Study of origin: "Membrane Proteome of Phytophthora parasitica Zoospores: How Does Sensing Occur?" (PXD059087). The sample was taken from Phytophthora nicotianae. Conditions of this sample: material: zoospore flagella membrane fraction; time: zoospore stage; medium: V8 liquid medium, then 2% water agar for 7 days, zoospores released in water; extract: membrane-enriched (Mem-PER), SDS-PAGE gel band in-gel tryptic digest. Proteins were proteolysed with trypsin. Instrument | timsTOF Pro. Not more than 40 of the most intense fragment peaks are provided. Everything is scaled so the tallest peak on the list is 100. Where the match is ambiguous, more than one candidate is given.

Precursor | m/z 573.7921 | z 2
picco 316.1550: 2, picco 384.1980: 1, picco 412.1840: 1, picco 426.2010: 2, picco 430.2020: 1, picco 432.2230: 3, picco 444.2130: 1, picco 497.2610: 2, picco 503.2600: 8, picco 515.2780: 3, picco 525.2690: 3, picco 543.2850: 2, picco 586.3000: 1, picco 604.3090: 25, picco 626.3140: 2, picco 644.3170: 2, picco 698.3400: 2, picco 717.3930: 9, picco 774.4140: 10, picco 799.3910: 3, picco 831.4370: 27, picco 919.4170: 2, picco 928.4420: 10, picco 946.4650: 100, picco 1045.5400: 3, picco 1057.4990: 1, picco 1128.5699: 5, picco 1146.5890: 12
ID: TVDGGLTAEAGR, very high
Modified residues: none
Chemical formula: C46H79N15O19
Precursor error: +1.7 ppm
Matched intensity: 86%
Backbone bonds with an ion: 8 of 11
Identified fragments: 316.1550 = b3; 412.1840 = b5-H2O; 432.2230 = y4; 503.2600 = y5; 525.2690 = b6-H2O; 543.2850 = b6; 586.3000 = y6-H2O; 604.3090 = y6; 626.3140 = b7-H2O; 717.3930 = y7; 774.4140 = y8; 831.4370 = y9; 946.4650 = y10; 1045.5400 = y11; 1146.5890 = precursor